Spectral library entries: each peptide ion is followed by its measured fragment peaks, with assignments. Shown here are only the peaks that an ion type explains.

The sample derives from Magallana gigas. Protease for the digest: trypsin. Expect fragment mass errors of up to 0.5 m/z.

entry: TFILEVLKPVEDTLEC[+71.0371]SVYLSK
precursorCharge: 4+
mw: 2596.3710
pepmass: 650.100
productMz: [234.2,347.3,435.8,500.4,510.3,609.5,693.2,696.5,697.5,734.6,743.6,783.8,799.9,816.6,827.9,864.6,870.4,871.5,944.6,999.5,1000.5,1035.7,1126.2]
y: [15,10,27,22,33,17,13,47,21,24,100,34,11,23,13,30,64,25,23,45,21,17,11]
ann: ["y2","y3","y7^2","y8^2","y4","y5","b12^2","y6","y6 isotope","b13-H2O^2","b13^2","y20^3","b14^2","b7","y14^2","b15^2","y7","y7 isotope","b8","y8","y8 isotope","b18-H2O^2","b19^2"]
Confidence: good